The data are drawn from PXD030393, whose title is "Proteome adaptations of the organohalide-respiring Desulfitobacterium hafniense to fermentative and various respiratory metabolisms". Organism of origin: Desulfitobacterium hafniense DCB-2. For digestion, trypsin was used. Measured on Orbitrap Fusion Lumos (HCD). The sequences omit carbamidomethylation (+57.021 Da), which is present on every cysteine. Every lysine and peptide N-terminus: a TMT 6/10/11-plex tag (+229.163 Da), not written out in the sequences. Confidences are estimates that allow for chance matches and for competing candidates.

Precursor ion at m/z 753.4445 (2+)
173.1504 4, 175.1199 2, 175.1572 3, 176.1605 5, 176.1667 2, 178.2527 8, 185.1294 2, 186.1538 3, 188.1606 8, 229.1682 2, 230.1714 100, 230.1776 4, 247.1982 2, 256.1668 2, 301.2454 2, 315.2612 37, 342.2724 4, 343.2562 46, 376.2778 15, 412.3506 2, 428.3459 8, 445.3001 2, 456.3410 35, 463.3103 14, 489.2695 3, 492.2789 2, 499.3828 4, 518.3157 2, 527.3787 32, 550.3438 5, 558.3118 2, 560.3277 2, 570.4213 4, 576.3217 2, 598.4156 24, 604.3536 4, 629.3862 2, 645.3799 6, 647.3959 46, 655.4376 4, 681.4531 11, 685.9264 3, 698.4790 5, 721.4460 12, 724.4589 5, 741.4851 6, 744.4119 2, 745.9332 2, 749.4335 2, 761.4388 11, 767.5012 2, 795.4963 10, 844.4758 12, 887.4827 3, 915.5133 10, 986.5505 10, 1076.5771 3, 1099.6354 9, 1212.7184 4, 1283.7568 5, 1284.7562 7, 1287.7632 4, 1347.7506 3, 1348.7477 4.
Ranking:
* ILAAM[+15.9949]NPSSK (prob. 0.99)
Modifications: oxidation on M5 | Calculated mass: 1504.8689 Da | Mass error: +3.7 ppm | Matched intensity: 78% | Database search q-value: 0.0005 | Protein's organism: Desulfitobacterium hafniense | Order taken from the database: none
Peaks accounted for:
y1	376.2778
y2	463.3103
y3	550.3438
y4	647.3959
y5	761.4388
b1	343.2562
b2	456.3410
b3	527.3787
b4	598.4156
y2-H2O	445.3001
y4-H2O	629.3862
y5-NH3	744.4119
y6-CH4SO	844.4758
y7-CH4SO	915.5133
y8-CH4SO	986.5505
y9-CH4SO	1099.6354
b5-CH4SO	681.4531
b6-CH4SO	795.4963
a1	315.2612
a2	428.3459
a3	499.3828
a4	570.4213
prec-CH4SO 2+	721.4460
internal LA	185.1294
internal LAA	256.1668
cleaved tag	230.1714